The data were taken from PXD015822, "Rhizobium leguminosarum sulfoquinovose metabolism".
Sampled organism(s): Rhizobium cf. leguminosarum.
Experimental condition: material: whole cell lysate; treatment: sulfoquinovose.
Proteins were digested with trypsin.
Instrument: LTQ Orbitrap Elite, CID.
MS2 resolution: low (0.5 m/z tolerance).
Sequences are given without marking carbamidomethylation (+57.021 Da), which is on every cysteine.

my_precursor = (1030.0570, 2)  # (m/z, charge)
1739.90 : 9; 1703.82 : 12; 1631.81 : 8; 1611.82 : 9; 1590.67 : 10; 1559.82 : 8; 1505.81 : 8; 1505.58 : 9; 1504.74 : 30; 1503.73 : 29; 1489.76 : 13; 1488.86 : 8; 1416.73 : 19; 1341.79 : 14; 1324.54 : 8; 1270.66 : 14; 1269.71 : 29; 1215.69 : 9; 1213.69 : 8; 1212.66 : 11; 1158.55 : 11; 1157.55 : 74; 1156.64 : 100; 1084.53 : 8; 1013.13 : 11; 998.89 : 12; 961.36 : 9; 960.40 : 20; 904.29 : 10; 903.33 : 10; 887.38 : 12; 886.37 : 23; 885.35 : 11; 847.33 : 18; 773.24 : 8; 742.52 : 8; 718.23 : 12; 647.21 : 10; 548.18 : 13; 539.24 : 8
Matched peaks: [(548.18, "y5"), (647.21, "y6 +V"), (718.23, "y7 +A"), (847.33, "y8 +E"), (960.40, "y9 +L"), (1156.64, "y11 +PV"), (1269.71, "y12 +L"), (1416.73, "y13 +M[Oxidation]"), (1503.73, "y14 +S"), (1631.81, "y15 +Q"), (903.33, "b8"), (1212.66, "b11 +PVL"), (1341.79, "b12 +E"), (539.24, "b5-NH3"), (773.24, "b7-NH3"), (885.35, "b8-H2O"), (886.37, "b8-NH3"), (1324.54, "b12-NH3"), (887.38, "b8-NH3 isotope"), (961.36, "y9 isotope"), (1157.55, "y11 isotope"), (1213.69, "b11 isotope"), (1270.66, "y12 isotope"), (1504.74, "y14 isotope")]
Putative peptide: LSNLQSM[Oxidation]LPVLEAVVQSSK [99%]
Molecular formula: C89H155N23O30S | Monoisotopic mass: 2058.1031 Da | Matched intensity: 77% | Neutral mass: 2058.099 Da